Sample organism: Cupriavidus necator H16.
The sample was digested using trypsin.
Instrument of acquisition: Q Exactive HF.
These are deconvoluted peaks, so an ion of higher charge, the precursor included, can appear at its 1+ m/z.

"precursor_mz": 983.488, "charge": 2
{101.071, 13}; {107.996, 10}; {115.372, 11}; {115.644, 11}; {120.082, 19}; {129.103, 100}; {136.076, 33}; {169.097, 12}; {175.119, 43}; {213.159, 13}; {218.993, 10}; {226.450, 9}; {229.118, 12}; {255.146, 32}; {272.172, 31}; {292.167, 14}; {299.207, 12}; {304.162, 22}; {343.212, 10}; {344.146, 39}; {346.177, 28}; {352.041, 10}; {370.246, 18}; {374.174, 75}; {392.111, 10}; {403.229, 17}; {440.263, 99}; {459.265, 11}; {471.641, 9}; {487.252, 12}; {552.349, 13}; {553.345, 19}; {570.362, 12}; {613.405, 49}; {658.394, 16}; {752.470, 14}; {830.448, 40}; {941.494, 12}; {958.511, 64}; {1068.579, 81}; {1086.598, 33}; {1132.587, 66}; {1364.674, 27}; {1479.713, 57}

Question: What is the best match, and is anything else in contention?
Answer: (pyro)-QYVIDDYKQYNLPAPR
Estimated confidence: 0.99
Also possible: -

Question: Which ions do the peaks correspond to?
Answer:
175.119: y1
272.172: y2
343.212: y3
440.263: y4
553.345: y5
830.448: y7
958.511: y8
1086.598: y9
1364.674: y11
1479.713: y12
374.174: b3
487.252: b4
255.146: y2-17
941.494: y8-17
346.177: a3
169.097: int. PA
213.159: int. VI
229.118: int. ID
292.167: int. YK
344.146: int. IDD
101.071: immonium Q
136.076: immonium Y